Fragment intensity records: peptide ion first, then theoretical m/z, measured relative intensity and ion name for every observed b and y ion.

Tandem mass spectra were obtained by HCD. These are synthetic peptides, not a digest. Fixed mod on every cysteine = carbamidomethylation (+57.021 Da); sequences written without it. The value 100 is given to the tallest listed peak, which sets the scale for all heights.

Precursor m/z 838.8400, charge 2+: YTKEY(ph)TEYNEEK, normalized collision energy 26
147.113 (rel. 8) y1
265.118 (rel. 5) b2
276.155 (rel. 15) y2
393.213 (rel. 6) b3
405.198 (rel. 4) y3
519.241 (rel. 9) y4
522.256 (rel. 11) b4
636.745 (rel. 2) b9^2
682.304 (rel. 10) y5
701.266 (rel. 4) b10^2
706.784 (rel. 100) y10^2
757.308 (rel. 32) y11^2
765.286 (rel. 9) b5
765.787 (rel. 4) b11^2
811.347 (rel. 6) y6
866.333 (rel. 2) b6
912.395 (rel. 11) y7
995.376 (rel. 7) b7
1155.424 (rel. 17) y8
1158.439 (rel. 7) b8
1272.482 (rel. 5) b9
1284.467 (rel. 22) y9
1401.525 (rel. 10) b10
1412.562 (rel. 6) y10
1530.567 (rel. 7) b11

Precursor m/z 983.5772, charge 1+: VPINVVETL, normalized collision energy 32
197.128 (rel. 14) b2
233.150 (rel. 3) y2
310.213 (rel. 6) b3
424.255 (rel. 100) b4
523.324 (rel. 78) b5
622.392 (rel. 21) b6
751.435 (rel. 12) b7
852.483 (rel. 3) b8
884.509 (rel. 2) y8

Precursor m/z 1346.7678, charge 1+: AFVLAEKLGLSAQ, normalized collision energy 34
147.076 (rel. 4) y1
218.114 (rel. 4) y2
219.113 (rel. 49) b2
305.146 (rel. 3) y3
318.181 (rel. 100) b3
431.265 (rel. 41) b4
502.302 (rel. 36) b5
588.335 (rel. 2) y6
631.345 (rel. 27) b6
716.430 (rel. 20) y7
759.440 (rel. 7) b7
845.473 (rel. 7) y8
872.524 (rel. 45) b8
916.510 (rel. 3) y9
929.545 (rel. 28) b9
1029.594 (rel. 3) y10
1042.630 (rel. 7) b10
1200.699 (rel. 2) b12

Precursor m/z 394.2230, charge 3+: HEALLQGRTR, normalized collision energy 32
175.119 (rel. 15) y1
226.119 (rel. 2) b4^2
245.148 (rel. 2) y4^2
267.109 (rel. 21) b2
276.167 (rel. 6) y2
309.178 (rel. 5) y5^2
338.146 (rel. 9) b3
365.720 (rel. 8) y6^2
422.262 (rel. 13) y7^2
451.230 (rel. 14) b4
457.780 (rel. 74) y8^2
489.289 (rel. 5) y4
522.301 (rel. 100) y9^2
564.314 (rel. 4) b5
617.348 (rel. 8) y5
730.432 (rel. 6) y6

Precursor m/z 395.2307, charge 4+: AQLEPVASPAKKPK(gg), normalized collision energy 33
131.081 (rel. 10) y1^2
200.103 (rel. 56) b2
261.156 (rel. 10) y1
313.187 (rel. 22) b3
314.191 (rel. 2) y8^3
343.221 (rel. 5) y5^2
358.208 (rel. 86) y2
379.564 (rel. 8) y10^3
391.748 (rel. 100) y6^2
435.264 (rel. 24) y7^2
442.230 (rel. 23) b4
470.782 (rel. 14) y8^2
486.303 (rel. 25) y3
520.317 (rel. 9) y9^2
539.282 (rel. 10) b5
568.843 (rel. 13) y10^2
614.398 (rel. 22) y4
638.351 (rel. 7) b6
685.436 (rel. 32) y5
709.388 (rel. 3) b7
782.488 (rel. 27) y6
869.520 (rel. 7) y7
940.557 (rel. 7) y8

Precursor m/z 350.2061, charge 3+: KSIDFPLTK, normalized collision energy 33
147.113 (rel. 63) y1
216.134 (rel. 9) b2
229.652 (rel. 32) y4^2
248.160 (rel. 100) y2
329.218 (rel. 21) b3
361.245 (rel. 42) y3
444.245 (rel. 63) b4
458.297 (rel. 54) y4
591.314 (rel. 12) b5

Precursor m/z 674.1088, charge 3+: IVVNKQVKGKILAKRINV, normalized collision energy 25
213.160 (rel. 32) b2
463.811 (rel. 11) y8^2
547.856 (rel. 35) b10^2
556.369 (rel. 8) y10^2
604.398 (rel. 33) b11^2
620.417 (rel. 7) y11^2
629.409 (rel. 12) y5
660.940 (rel. 26) b12^2
696.458 (rel. 14) b13^2
700.446 (rel. 20) y6
733.980 (rel. 15) y13^2
781.493 (rel. 6) b7
798.028 (rel. 13) y14^2
813.531 (rel. 30) y7
855.049 (rel. 44) y15^2
904.583 (rel. 100) y16^2
926.615 (rel. 19) y8
954.117 (rel. 11) y17^2

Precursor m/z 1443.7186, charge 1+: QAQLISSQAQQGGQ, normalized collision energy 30
200.103 (rel. 31) b2
261.119 (rel. 15) y3
328.162 (rel. 100) b3
389.178 (rel. 80) y4
441.246 (rel. 96) b4
517.237 (rel. 59) y5
554.330 (rel. 76) b5
588.274 (rel. 48) y6
716.332 (rel. 21) y7
728.394 (rel. 37) b7
803.364 (rel. 16) y8
890.396 (rel. 28) y9
927.489 (rel. 41) b9

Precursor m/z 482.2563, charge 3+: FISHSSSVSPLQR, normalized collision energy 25
175.119 (rel. 3) y1
257.161 (rel. 56) y4^2
261.160 (rel. 4) b2
300.677 (rel. 29) y5^2
303.178 (rel. 8) y2
373.677 (rel. 2) b7^2
416.262 (rel. 15) y3
423.211 (rel. 2) b8^2
466.727 (rel. 11) b9^2
485.251 (rel. 2) b4
513.314 (rel. 100) y4
515.254 (rel. 1) b10^2
549.289 (rel. 1) y10^2
572.283 (rel. 2) b5
592.805 (rel. 16) y11^2
600.346 (rel. 55) y5
649.347 (rel. 4) y12^2
659.315 (rel. 3) b6
699.415 (rel. 3) y6
746.347 (rel. 20) b7
786.447 (rel. 2) y7
845.415 (rel. 12) b8
873.479 (rel. 1) y8
932.447 (rel. 6) b9
960.511 (rel. 2) y9